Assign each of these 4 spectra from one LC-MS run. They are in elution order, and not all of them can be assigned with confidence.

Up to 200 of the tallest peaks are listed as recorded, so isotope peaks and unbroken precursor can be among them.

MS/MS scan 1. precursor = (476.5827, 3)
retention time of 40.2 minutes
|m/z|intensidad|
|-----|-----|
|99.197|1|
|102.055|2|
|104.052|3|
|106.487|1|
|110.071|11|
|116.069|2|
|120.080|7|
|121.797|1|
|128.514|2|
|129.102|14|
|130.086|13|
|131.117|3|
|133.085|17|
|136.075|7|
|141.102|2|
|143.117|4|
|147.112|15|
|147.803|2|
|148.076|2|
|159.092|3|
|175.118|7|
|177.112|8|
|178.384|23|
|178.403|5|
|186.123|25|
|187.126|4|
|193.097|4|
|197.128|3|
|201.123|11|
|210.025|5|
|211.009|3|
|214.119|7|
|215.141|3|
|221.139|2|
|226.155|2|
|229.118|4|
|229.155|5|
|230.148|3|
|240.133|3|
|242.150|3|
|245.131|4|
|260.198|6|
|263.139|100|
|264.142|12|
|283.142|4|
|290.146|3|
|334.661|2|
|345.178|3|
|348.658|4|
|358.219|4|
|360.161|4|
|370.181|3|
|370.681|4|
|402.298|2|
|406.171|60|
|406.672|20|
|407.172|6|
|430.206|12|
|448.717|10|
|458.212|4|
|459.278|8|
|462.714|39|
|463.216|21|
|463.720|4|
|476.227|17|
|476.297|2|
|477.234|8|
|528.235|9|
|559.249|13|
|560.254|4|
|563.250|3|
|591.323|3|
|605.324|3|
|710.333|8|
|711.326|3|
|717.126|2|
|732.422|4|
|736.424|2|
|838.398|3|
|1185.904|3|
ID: [Carbamidomethyl]-RTDEHDLMLLK
Assignment confidence: about even
Runners-up: RTD[Carbamidomethyl]EHDLMLLK - less likely
Fragment assignments under the best match: y1 = 147.112 | y2 = 260.198 | b3 = 430.206 | b4 = 559.249 | b5(2+) = 348.658 | b6(2+) = 406.171 | b7(2+) = 462.714 | b8(2+) = 528.235 | y1-H2O = 129.102 | y1-NH3 = 130.086 | internal LML = 358.219 | internal DLM = 360.161 | Imm-E = 102.055 | Imm-M = 104.052 | Imm-H = 110.071 | b6(2+) iso1 = 406.672 | b6(2+) iso2 = 407.172 | b7(2+) iso1 = 463.216 | b7(2+) iso2 = 463.720 | b4 iso1 = 560.254

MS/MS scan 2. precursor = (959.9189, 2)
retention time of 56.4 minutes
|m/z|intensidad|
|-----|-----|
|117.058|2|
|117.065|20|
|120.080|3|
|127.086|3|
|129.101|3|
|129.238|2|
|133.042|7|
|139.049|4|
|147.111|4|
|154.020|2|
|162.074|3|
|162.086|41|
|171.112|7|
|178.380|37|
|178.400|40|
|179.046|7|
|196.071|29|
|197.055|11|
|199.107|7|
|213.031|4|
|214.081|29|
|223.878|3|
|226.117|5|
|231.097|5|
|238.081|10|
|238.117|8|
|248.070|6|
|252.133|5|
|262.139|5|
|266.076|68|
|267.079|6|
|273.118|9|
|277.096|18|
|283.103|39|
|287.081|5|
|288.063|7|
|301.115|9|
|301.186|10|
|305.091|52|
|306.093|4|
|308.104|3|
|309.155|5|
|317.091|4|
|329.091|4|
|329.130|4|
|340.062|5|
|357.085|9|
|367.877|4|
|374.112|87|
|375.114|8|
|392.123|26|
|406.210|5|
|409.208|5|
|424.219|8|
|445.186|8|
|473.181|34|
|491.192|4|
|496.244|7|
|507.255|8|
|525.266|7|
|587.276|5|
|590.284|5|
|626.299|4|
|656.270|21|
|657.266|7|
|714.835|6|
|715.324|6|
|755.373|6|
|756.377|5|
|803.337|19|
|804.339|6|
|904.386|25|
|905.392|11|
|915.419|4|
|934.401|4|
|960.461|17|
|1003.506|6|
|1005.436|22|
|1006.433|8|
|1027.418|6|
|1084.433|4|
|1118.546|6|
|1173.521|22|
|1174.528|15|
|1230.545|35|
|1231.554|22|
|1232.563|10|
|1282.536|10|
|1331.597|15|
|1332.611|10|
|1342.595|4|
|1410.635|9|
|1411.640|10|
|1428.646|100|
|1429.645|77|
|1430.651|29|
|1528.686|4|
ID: [Carbamidomethyl]-SC[Carbamidomethyl]SVPTGPATTFC[Carbamidomethyl]SFDK
Assignment confidence: more likely than not
Fragment assignments: y1 = 147.111 | y2 = 262.139 | y3 = 409.208 | y4 = 496.244 | y5 = 656.270 | y6 = 803.337 | y7 = 904.386 | y8 = 1005.436 | y10 = 1173.521 | y11 = 1230.545 | y12 = 1331.597 | y13 = 1428.646 | b2 = 305.091 | b3 = 392.123 | b4 = 491.192 | y1-H2O = 129.101 | y13-H2O = 1410.635 | b2-H2O = 287.081 | b3-H2O = 374.112 | b4-H2O = 473.181 | a1 = 117.065 | a2 = 277.096 | internal PT-CO = 171.112 | internal PT = 199.107 | internal GPA = 226.117 | internal C[Carbamidomethyl]S = 248.070 | internal FC[Carbamidomethyl] = 308.104 | internal PTGPA = 424.219 | internal PTGPAT = 525.266 | Imm-F = 120.080 | Imm-C(cam) = 133.042 | b2 iso1 = 306.093 | b3-H2O iso1 = 375.114 | y6 iso1 = 804.339 | y7 iso1 = 905.392 | y8 iso1 = 1006.433 | y10 iso1 = 1174.528 | y11 iso1 = 1231.554 | y11 iso2 = 1232.563 | y12 iso1 = 1332.611 | y13-H2O iso1 = 1411.640 | y13 iso1 = 1429.645 | y13 iso2 = 1430.651

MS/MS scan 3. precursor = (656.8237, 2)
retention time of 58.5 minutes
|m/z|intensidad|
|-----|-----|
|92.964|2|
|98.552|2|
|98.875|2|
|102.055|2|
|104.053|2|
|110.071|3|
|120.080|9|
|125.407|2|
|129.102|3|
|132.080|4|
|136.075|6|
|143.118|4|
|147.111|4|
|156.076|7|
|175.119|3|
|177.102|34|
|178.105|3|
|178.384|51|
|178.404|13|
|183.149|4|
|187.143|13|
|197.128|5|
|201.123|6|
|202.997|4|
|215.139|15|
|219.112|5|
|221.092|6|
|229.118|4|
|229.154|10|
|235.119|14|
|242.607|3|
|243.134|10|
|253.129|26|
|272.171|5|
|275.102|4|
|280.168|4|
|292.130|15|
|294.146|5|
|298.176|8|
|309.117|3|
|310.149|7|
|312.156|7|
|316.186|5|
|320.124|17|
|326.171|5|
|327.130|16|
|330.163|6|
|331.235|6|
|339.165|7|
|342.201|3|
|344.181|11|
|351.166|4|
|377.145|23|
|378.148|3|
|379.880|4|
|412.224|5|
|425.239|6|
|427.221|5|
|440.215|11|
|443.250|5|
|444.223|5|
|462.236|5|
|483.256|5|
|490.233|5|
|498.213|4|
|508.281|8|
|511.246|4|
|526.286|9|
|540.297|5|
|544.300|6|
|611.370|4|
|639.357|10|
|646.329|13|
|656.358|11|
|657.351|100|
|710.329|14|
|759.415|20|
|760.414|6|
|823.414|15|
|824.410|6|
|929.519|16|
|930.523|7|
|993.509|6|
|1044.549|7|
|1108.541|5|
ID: [Carbamidomethyl]-FDGILGM[Oxidation]AYPR
Assignment confidence: highly likely
Fragment assignments: y1 = 175.119 | y2 = 272.171 | y6 = 710.329 | y7 = 823.414 | y9 = 993.509 | y10 = 1108.541 | b2 = 320.124 | b3 = 377.145 | b4 = 490.233 | y6-CH4SO = 646.329 | y7-CH4SO = 759.415 | y9-CH4SO = 929.519 | y10-CH4SO = 1044.549 | a1 = 177.102 | a2 = 292.130 | a4 = 462.236 | Imm-M = 104.053 | Imm-F = 120.080 | Imm-Y = 136.075 | a1 iso1 = 178.105 | b3 iso1 = 378.148 | y7-CH4SO iso1 = 760.414 | y9-CH4SO iso1 = 930.523

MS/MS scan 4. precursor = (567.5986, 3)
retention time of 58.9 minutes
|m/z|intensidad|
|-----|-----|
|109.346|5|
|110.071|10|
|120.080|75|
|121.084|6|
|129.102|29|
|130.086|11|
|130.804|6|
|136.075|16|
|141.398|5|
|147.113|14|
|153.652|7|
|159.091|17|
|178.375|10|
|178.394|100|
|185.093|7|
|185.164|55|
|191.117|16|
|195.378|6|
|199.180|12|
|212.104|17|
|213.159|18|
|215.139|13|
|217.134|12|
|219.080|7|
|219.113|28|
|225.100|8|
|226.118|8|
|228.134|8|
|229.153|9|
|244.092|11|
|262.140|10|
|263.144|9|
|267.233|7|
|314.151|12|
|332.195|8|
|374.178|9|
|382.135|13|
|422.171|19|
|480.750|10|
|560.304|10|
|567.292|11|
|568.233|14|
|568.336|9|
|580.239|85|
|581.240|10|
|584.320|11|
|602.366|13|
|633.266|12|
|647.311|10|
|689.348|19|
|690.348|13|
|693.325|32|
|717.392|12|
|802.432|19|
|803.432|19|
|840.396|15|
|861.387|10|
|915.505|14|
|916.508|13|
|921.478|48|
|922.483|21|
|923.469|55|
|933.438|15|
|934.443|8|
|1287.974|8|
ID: MKENFPNFLSAC[Carbamidomethyl]DK
Assignment confidence: almost certain
Fragment assignments: y1 = 147.113 | y2 = 262.140 | y3 = 422.171 | y5 = 580.239 | y6 = 693.325 | y7 = 840.396 | b6(2+) = 374.178 | b7 = 861.387 | y1-H2O = 129.102 | y1-NH3 = 130.086 | b5-NH3 = 633.266 | Imm-F = 120.080 | Imm-F iso1 = 121.084 | y5 iso1 = 581.240

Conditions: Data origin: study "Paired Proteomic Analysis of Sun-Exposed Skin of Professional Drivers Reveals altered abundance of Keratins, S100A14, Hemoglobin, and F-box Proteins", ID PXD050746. organism=Homo sapiens. Paired proteomic study of facial skin from professional drivers, whose one side of the face receives more sun through the vehicle window than the other. Each participant gave one sample from each side of the face; this dataset is the validation cohort of seven bus drivers, compared to an earlier cohort measured on another instrument. Proteins were digested with trypsin. Tandem mass spectra were obtained on Orbitrap Fusion Lumos by means of HCD fragmentation.